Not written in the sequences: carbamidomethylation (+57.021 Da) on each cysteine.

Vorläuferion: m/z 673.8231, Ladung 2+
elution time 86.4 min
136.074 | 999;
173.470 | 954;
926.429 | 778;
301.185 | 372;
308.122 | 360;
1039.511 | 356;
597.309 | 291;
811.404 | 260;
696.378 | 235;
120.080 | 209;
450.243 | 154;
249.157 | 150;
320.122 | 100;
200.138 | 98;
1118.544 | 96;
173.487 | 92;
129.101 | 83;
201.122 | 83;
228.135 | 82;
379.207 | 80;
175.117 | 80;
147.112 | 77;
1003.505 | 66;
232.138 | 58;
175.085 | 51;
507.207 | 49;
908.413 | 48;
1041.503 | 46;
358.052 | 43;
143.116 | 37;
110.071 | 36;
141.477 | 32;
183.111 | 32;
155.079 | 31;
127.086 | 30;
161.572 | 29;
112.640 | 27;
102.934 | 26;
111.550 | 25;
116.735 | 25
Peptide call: SGYIDDVFAFGR
Confidence: almost certain
Competing matches: nothing close
Mods: none
Intensity explained: 59%
Cleavages seen: 9 of 11
Measured neutral mass: 1345.632 Da
Order not shown by the fragments: S1-Y3
Labelled peaks: immonium Y (136.074), y(8) (926.429), b(3) (308.122), y(9) (1039.511), y(5) (597.309), y(7) (811.404), y(6) (696.378), immonium F (120.080), y(4) (450.243), y(3) (379.207), y(1) (175.117), y(2) (232.138), int YIDD (507.207), y(8)-18 (908.413)

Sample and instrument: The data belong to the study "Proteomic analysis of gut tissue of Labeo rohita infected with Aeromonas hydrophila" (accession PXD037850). Species: Labeo rohita. Peptides were generated by digestion with trypsin. How were the spectra acquired? On Orbitrap Fusion, using HCD.